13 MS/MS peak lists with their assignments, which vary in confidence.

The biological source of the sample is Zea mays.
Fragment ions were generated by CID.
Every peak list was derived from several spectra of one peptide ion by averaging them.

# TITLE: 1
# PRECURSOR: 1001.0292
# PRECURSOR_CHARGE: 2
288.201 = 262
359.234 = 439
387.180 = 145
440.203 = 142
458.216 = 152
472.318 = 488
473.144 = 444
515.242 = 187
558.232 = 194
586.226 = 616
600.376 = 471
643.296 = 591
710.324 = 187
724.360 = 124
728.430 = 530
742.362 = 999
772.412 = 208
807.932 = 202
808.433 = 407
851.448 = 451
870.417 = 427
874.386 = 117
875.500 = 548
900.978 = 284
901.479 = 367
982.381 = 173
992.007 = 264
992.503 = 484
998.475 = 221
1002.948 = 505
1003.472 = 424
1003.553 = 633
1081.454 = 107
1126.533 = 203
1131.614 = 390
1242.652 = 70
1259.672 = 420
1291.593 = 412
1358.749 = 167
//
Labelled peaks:
m/z 288.201: y2 +IR
m/z 359.234: y3 +A
m/z 472.318: y4 +L
m/z 600.376: y5 +Q
m/z 728.430: y6 +Q
m/z 875.500: y7 +F
m/z 1003.553: y8 +Q
m/z 1131.614: y9 +Q
m/z 1259.672: y10 +Q
m/z 1358.749: y11 +V
m/z 772.412: y13^2+ +GQ
m/z 807.932: y14^2+ +A
m/z 851.448: y15^2+ +S
m/z 900.978: y16^2+ +V
m/z 387.180: b4
m/z 458.216: b5 +A
m/z 515.242: b6 +G
m/z 643.296: b7 +Q
m/z 742.362: b8 +V
m/z 870.417: b9 +Q
m/z 998.475: b10 +Q
m/z 1126.533: b11 +Q
m/z 1242.652: y10-17
m/z 440.203: b5-18
m/z 724.360: b8-18
m/z 992.007: prec-18^2+
m/z 992.503: prec-17^2+
m/z 901.479: y16^2+ isotope
Suggested sequence: AEVSAGQVQQQFQQLAIR (0.99)
Order taken from the database: A1-E2, I17-R18

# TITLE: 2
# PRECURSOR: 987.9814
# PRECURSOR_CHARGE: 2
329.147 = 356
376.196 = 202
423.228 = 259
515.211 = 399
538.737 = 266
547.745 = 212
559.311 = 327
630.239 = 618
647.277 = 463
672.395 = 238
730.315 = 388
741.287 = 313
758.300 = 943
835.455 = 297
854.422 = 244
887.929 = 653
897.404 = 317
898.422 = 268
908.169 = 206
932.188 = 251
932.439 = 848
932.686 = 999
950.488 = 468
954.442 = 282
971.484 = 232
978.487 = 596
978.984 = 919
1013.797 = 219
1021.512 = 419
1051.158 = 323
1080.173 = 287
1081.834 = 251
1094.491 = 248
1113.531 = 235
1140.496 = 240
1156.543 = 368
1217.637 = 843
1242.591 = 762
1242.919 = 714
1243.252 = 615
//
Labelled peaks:
m/z 559.311: y5
m/z 672.395: y6 +I
m/z 835.455: y7 +Y
m/z 950.488: y8 +D
m/z 1021.512: y9 +A
m/z 1217.637: y11 +PV
m/z 887.929: y15^2+
m/z 329.147: b3 +AEQ
m/z 515.211: b4 +W
m/z 630.239: b5 +D
m/z 758.300: b6 +Q
m/z 954.442: b8 +PV
m/z 1140.496: b10 +AD
m/z 741.287: b6-17
m/z 730.315: a6
m/z 978.984: prec-18^2+
Suggested sequence: AEQWDQPVADYIALAER (0.99)
Order taken from the database: A1-E2, P7-V8, A13-R17

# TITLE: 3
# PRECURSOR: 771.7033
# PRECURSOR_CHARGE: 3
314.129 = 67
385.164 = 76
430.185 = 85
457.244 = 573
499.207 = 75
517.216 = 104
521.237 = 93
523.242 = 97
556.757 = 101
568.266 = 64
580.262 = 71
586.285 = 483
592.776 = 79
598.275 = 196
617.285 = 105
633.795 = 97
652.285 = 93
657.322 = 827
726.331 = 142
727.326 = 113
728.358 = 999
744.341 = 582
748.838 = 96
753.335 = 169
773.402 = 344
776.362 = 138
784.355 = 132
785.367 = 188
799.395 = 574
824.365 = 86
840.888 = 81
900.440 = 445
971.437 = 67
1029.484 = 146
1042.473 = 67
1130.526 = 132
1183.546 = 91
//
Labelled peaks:
m/z 457.244: y4
m/z 586.285: y5 +E
m/z 657.322: y6 +A
m/z 728.358: y7 +A
m/z 799.395: y8 +A
m/z 900.440: y9 +T
m/z 1029.484: y10 +E
m/z 1130.526: y11 +T
m/z 785.367: y16^2+
m/z 430.185: b5
m/z 517.216: b6 +S
m/z 744.341: b8 +VQ
m/z 1183.546: b13
m/z 556.757: y11-18^2+
m/z 592.776: y12-17^2+
m/z 776.362: y16-18^2+
m/z 840.888: y17-17^2+
m/z 499.207: b6-18
m/z 598.275: b7-18
m/z 726.331: b8-18
m/z 824.365: b9-17
m/z 727.326: b8-18 isotope
Suggested sequence: AAATDSVQPEAAATETAAAEPANR (0.90)
Order taken from the database: A1-D5, V7-Q8, P9-A13, P21-R24

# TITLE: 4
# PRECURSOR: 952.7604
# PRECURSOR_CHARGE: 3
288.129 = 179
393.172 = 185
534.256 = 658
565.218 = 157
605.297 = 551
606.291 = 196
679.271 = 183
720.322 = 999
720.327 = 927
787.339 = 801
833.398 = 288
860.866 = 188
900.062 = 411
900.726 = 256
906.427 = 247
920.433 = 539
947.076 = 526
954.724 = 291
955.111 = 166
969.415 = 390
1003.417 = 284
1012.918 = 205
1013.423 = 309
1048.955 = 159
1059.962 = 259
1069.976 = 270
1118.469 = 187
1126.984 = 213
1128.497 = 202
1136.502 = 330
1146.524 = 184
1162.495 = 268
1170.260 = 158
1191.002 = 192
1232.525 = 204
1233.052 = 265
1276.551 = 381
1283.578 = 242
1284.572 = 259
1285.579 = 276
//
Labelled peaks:
m/z 534.256: y5
m/z 605.297: y6 +A
m/z 720.327: y7 +D
m/z 833.398: y8 +L
m/z 920.433: y9 +S
m/z 1136.502: y11 +SE
m/z 1283.578: y12 +F
m/z 1146.524: y23^2+
m/z 1232.525: y25^2+ +GD
m/z 900.062: y27^3+ +FS
m/z 393.172: b4
m/z 565.218: b6 +GD
m/z 679.271: b8 +GG
m/z 787.339: b17^2+
m/z 860.866: b18^2+ +F
m/z 1284.572: b27^2+
m/z 1118.469: y11-18
m/z 288.129: b3-18
m/z 1003.417: b21-18^2+
m/z 1059.962: b22-18^2+
m/z 947.076: prec-17^3+
m/z 606.291: y6 isotope
Suggested sequence: ASFSGDGGSGSHPTTNIFSESLDAGSTNR (0.90)
Order taken from the database: A1-S2, F3-S4, G5-D6, S9-I17, S19-E20, G25-T27, N28-R29

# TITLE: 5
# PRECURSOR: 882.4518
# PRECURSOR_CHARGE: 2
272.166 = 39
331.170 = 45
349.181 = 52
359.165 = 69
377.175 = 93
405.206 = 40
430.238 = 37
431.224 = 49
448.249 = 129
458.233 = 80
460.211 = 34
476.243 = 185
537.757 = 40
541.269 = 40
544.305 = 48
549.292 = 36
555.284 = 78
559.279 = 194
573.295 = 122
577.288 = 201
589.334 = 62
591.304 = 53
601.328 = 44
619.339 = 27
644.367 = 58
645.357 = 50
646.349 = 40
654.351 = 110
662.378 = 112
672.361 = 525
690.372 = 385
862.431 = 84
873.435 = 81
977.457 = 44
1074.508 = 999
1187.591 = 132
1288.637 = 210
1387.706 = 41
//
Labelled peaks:
m/z 272.166: y2 +PR
m/z 589.334: y5 +GFL
m/z 862.431: y8 +GSE
m/z 977.457: y9 +D
m/z 1074.508: y10 +P
m/z 537.757: y10^2+
m/z 1187.591: y11 +L
m/z 1288.637: y12 +T
m/z 1387.706: y13 +V
m/z 377.175: b4
m/z 476.243: b5 +V
m/z 577.288: b6 +T
m/z 690.372: b7 +L
m/z 359.165: b4-18
m/z 458.233: b5-18
m/z 559.279: b6-18
m/z 672.361: b7-18
m/z 349.181: a4
m/z 448.249: a5
m/z 549.292: a6
m/z 662.378: a7
m/z 873.435: prec-18^2+
m/z 405.206: GTFV internal
Suggested sequence: AGTFVTLPDGSEGFLPR (0.99)
Order taken from the database: A1-F4, G10-E12, G13-L15, P16-R17

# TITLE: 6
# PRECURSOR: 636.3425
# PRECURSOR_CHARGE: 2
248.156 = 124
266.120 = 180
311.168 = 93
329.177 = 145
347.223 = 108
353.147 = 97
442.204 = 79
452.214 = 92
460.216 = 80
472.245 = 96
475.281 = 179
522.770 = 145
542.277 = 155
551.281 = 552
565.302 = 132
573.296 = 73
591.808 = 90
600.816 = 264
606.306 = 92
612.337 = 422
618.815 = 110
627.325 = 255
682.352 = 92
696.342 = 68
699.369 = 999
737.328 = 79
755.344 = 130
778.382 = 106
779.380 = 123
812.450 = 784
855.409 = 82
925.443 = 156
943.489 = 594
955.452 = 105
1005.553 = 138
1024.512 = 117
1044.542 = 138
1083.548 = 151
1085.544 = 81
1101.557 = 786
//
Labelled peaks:
m/z 248.156: y2 +TK
m/z 347.223: y3 +V
m/z 475.281: y4 +Q
m/z 612.337: y5 +H
m/z 699.369: y6 +S
m/z 812.450: y7 +L
m/z 943.489: y8 +M
m/z 472.245: y8^2+
m/z 1044.542: y9 +T
m/z 522.770: y9^2+
m/z 1101.557: y10 +G
m/z 551.281: y10^2+
m/z 600.816: y11^2+ +V
m/z 329.177: b4
m/z 460.216: b5 +M
m/z 573.296: b6 +L
m/z 925.443: b9 +SHQ
m/z 1024.512: b10 +V
m/z 1083.548: y10-18
m/z 542.277: y10-18^2+
m/z 591.808: y11-18^2+
m/z 311.168: b4-18
m/z 442.204: b5-18
m/z 779.380: b8-18
m/z 627.325: prec-18^2+
m/z 266.120: HQ internal
m/z 353.147: SHQ internal
m/z 452.214: SHQV internal
Suggested sequence: AVGTMLSHQVTK (0.99)
Order taken from the database: T11-K12

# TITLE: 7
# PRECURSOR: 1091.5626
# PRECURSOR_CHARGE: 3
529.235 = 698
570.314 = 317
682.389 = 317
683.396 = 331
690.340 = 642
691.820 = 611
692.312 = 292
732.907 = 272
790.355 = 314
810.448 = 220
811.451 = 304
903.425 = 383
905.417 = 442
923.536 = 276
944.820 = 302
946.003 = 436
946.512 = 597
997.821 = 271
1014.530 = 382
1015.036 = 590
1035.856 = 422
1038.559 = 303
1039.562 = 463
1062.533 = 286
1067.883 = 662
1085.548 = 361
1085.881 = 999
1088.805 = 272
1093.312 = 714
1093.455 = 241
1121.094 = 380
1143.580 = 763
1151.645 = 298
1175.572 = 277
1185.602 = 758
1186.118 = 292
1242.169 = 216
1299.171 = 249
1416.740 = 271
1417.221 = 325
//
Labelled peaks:
m/z 682.389: y6
m/z 810.448: y7 +Q
m/z 923.536: y8 +L
m/z 1038.559: y9 +D
m/z 1151.645: y10 +L
m/z 732.907: y13^2+ +AEI
m/z 946.003: y17^2+
m/z 1014.530: y18^2+ +H
m/z 1121.094: y20^2+ +NV
m/z 1185.602: y21^2+ +E
m/z 1242.169: y22^2+ +I
m/z 1299.171: y23^2+ +N
m/z 997.821: y26^3+ +C(cam)SF
m/z 1067.883: y28^3+ +PL
m/z 529.235: b5
m/z 790.355: b7 +FN
m/z 903.425: b8 +I
m/z 691.820: b12^2+
m/z 1175.572: b21^2+
m/z 1085.548: prec-18^3+
m/z 1085.881: prec-17^3+
m/z 692.312: b12^2+ isotope
m/z 946.512: y17^2+ isotope
m/z 1015.036: y18^2+ isotope
m/z 1186.118: y21^2+ isotope
Suggested sequence: APLC(cam)SFNIENVHPTDIAEILDLQHSVAIR (0.90)
Order taken from the database: P2-L3, C4-S5, N10-V11, P13-I16, A17-I19, H24-R29

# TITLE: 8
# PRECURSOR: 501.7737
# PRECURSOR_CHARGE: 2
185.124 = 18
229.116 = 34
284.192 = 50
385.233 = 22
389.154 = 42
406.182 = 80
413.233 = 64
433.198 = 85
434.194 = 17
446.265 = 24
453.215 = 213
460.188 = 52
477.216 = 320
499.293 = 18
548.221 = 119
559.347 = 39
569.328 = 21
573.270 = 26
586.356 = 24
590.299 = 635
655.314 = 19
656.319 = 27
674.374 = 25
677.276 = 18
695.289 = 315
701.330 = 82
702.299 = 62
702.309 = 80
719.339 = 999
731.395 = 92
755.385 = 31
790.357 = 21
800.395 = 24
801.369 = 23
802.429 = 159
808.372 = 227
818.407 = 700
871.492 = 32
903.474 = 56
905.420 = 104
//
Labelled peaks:
m/z 406.182: y3 +C(cam)AR
m/z 477.216: y4 +A
m/z 590.299: y5 +I
m/z 719.339: y6 +E
m/z 818.407: y7 +V
m/z 185.124: b2 +AL
m/z 284.192: b3 +V
m/z 413.233: b4 +E
m/z 389.154: y3-17
m/z 460.188: y4-17
m/z 573.270: y5-17
m/z 701.330: y6-18
m/z 702.309: y6-17
m/z 800.395: y7-18
m/z 385.233: a4
m/z 229.116: VE internal
Suggested sequence: ALVEIAC(cam)AR (0.99)
Order taken from the database: A1-L2, C7-R9

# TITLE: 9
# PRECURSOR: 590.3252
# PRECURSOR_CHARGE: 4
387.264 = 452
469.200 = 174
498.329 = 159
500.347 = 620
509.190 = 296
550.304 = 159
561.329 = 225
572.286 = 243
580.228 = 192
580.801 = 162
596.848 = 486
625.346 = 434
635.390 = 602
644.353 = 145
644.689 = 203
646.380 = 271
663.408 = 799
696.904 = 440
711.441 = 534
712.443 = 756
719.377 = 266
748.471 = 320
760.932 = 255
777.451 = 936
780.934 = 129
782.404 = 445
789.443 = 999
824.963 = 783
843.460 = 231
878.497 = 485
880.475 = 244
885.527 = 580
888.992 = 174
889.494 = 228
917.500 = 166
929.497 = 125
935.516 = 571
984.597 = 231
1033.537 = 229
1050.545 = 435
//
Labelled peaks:
m/z 498.329: y4
m/z 635.390: y5 +H
m/z 748.471: y6 +I
m/z 885.527: y7 +H
m/z 984.597: y8 +V
m/z 561.329: y9^2+ +H
m/z 596.848: y10^2+ +A
m/z 646.380: y11^2+ +V
m/z 696.904: y12^2+ +T
m/z 760.932: y13^2+ +Q
m/z 789.443: y14^2+ +G
m/z 824.963: y15^2+ +A
m/z 550.304: y15^3+
m/z 888.992: y16^2+ +Q
m/z 625.346: y17^3+ +P
m/z 644.353: y18^3+ +G
m/z 780.934: y14-17^2+
m/z 880.475: y16-17^2+
m/z 644.689: y18^3+ isotope
m/z 889.494: y16^2+ isotope
Suggested sequence: AIQDGPQAGQTVAHVHIHLIPR (0.99)
Order taken from the database: A1-D4, L19-R22

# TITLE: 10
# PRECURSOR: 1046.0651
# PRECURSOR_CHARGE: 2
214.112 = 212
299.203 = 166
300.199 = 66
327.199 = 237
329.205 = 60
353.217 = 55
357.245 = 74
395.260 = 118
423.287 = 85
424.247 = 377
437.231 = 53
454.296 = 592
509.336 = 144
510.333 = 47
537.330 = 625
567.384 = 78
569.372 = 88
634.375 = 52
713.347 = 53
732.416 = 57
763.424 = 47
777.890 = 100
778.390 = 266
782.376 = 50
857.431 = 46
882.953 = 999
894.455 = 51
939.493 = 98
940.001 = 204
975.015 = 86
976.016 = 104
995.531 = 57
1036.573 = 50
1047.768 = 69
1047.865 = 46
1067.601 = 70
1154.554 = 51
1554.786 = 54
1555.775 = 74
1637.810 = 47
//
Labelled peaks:
m/z 357.245: y3 +PLK
m/z 454.296: y4 +P
m/z 567.384: y5 +I
m/z 1554.786: y13
m/z 777.890: y13^2+
m/z 882.953: y15^2+ +PL
m/z 939.493: y16^2+ +L
m/z 975.015: y17^2+ +A
m/z 214.112: b3 +AAA
m/z 327.199: b4 +L
m/z 424.247: b5 +P
m/z 537.330: b6 +L
m/z 634.375: b7 +P
m/z 763.424: b8 +E
m/z 894.455: b9 +M
m/z 1154.554: b11 +MQ(deam)
m/z 1637.810: b15
m/z 299.203: a4
m/z 509.336: a6
m/z 353.217: AALP internal
m/z 395.260: ALPL internal
m/z 437.231: PLPE internal
m/z 510.333: a6 isotope
m/z 940.001: y16^2+ isotope
m/z 1555.775: y13 isotope
Suggested sequence: AAALPLPEMMQ(deam)QEIIPPLK (0.65) / AAALPLPEMMQQ(deam)EIIPPLK (0.35)
The fragments leave the site open.

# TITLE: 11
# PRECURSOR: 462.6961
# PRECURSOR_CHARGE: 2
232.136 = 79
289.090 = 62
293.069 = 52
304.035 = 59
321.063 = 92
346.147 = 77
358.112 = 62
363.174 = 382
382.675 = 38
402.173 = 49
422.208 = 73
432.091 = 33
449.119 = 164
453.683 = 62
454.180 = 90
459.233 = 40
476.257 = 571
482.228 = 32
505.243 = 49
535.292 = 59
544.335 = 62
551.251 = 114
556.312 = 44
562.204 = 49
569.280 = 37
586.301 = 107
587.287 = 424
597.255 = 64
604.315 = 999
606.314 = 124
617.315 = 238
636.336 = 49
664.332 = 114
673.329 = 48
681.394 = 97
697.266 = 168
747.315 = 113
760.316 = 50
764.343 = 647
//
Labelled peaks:
m/z 232.136: y2 +GR
m/z 363.174: y3 +M
m/z 476.257: y4 +I
m/z 604.315: y5 +Q
m/z 764.343: y6 +C(cam)
m/z 382.675: y6^2+
m/z 321.063: b2 +C(cam)C(cam)
m/z 449.119: b3 +Q
m/z 562.204: b4 +I
m/z 346.147: y3-17
m/z 459.233: y4-17
m/z 587.287: y5-17
m/z 747.315: y6-17
m/z 432.091: b3-17
m/z 293.069: a2
m/z 453.683: prec-18^2+
m/z 454.180: prec-17^2+
m/z 289.090: C(cam)Q internal
m/z 402.173: C(cam)QI internal
Suggested sequence: C(cam)C(cam)QIMGR (0.99)
Order taken from the database: G6-R7

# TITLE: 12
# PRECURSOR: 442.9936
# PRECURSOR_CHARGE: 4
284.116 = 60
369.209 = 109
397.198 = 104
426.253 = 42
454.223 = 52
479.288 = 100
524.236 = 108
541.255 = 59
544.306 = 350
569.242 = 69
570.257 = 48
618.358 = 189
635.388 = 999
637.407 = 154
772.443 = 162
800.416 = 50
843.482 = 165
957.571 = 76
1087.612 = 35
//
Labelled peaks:
m/z 635.388: y5
m/z 772.443: y6 +H
m/z 843.482: y7 +A
m/z 1087.612: y9 +ML
m/z 544.306: y9^2+
m/z 569.242: b6
m/z 618.358: y5-17
m/z 541.255: a6
m/z 284.116: PGE internal
m/z 397.198: PGEL internal
Suggested sequence: DGPGELLMLAHPLHLR (0.90)
Order taken from the database: D1-L6, M8-L9, P12-R16

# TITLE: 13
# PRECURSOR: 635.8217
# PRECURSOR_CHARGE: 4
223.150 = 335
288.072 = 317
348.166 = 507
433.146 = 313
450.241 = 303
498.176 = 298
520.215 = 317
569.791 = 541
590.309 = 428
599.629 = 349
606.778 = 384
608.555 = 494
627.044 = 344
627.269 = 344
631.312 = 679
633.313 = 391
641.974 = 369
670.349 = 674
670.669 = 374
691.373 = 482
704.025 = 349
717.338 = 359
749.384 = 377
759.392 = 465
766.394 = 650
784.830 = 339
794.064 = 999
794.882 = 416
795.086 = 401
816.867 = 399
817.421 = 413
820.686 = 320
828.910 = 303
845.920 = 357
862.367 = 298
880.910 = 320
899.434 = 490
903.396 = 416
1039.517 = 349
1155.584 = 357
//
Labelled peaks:
m/z 1155.584: y10
m/z 691.373: y12^2+ +LL
m/z 817.421: y14^2+ +HD
m/z 599.629: y15^3+ +Y
m/z 670.349: y17^3+ +LV
m/z 794.064: y21^3+
m/z 433.146: b4
m/z 569.791: y10-17^2+
m/z 627.269: b6-18
m/z 899.434: b16-17^2+
m/z 631.312: prec-18^4+
Suggested sequence: C(cam)SGQVLVYHDLLGMLQHPHHAK (0.90)
Order taken from the database: S2-Q4, L6-V7, H9-D10, G13-K22